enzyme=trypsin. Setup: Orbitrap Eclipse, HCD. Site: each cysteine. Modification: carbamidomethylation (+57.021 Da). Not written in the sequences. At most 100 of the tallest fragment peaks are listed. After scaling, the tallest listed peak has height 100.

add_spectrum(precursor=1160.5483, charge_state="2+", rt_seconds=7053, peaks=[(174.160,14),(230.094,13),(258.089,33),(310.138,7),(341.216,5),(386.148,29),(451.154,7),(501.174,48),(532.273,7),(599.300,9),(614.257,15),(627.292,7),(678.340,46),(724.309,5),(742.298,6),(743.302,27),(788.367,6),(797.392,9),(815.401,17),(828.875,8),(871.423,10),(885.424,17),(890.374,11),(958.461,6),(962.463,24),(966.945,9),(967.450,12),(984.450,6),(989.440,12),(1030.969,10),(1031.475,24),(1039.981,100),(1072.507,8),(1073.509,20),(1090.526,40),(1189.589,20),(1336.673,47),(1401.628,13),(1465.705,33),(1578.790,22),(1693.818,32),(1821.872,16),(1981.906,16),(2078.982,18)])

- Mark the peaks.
  y3 310.138, y7 678.340, y8 815.401, y9 962.463, y10 1090.526, y11 1189.589, y12 1336.673, y13 1465.705, y14 1578.790, y15 1693.818, y16 1821.872, y17 1981.906, y18^2 1039.981, b6 627.292, b9 984.450, y8-H2O 797.392, y10-H2O 1072.507, y10-NH3 1073.509, y18-H2O^2 1030.969, y18-NH3^2 1031.475, b7-H2O 724.309, int. PC-CO 230.094, int. PC 258.089, int. PCQ 386.148, int. PCQD 501.174, int. PTGIY 532.273, int. PCQDL 614.257, int. PCQDLE 743.302

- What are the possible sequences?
  AGLPCQDLEFVQFHPTGIYGA
Est. probability: 99%

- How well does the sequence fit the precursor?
  The m/z calculates to 1160.5570, so the error is -7.5 ppm.

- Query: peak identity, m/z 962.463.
  The m/z 962.463 peak is y9, meaning the last 9 residues (FHPTGIYGA), charge 1+.

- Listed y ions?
  y3, y7, y8, y9, y10, y11, y12, y13, y14, y15, y16, y17 and y18.

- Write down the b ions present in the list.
  b6 and b9.